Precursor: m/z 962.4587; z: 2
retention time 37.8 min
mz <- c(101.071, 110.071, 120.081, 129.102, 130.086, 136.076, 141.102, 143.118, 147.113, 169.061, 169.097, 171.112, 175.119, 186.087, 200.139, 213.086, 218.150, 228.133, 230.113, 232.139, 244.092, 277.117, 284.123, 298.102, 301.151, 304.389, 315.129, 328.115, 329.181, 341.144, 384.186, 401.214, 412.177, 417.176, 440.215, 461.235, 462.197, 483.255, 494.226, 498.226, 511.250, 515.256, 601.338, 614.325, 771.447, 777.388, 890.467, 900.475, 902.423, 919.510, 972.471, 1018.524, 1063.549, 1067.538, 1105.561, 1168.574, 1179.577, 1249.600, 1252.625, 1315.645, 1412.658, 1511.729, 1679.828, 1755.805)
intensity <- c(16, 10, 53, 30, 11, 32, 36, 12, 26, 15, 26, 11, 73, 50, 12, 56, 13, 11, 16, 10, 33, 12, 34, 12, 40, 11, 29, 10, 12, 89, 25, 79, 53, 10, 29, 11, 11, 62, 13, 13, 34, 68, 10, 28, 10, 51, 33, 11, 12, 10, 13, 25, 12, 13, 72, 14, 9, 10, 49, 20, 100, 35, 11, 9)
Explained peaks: 147.113 [y1] | 218.150 [y2] | 461.235 [y4] | 1067.538 [y9] | 1168.574 [y10] | 1315.645 [y11] | 186.087 [b2] | 315.129 [b3] | 462.197 [b4] | 129.102 [y1-H2O] | 130.086 [y1-NH3] | 200.139 [y2-H2O] | 329.181 [y3-NH3] | 169.061 [b2-NH3] | 298.102 [b3-NH3] | 101.071 [imm Q] | 120.081 [imm F] | 136.076 [imm Y]
Ranking: {"GQEFFFTSDKYLDQAK": 0.99}
Elemental formula: C89H126N20O28 | Calculated mass: 1922.9050 Da | Precursor mass error: -1.1 ppm | Backbone bonds with an ion: 9 of 15 | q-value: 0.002 | Order taken from the database: G1-Q2, S8-L12, D13-Q14

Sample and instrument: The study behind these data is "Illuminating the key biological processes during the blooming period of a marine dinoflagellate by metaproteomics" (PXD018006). The material is from Prorocentrum donghaiense. Recorded for this sample: material: cells (field phytoplankton); setting: coastal sea, dinoflagellate bloom area; extract: tryptic peptides, high-pH reversed-phase fraction. The peptides come from proteins digested with trypsin. Mass spectrometer Q Exactive HF, fragmentation HCD.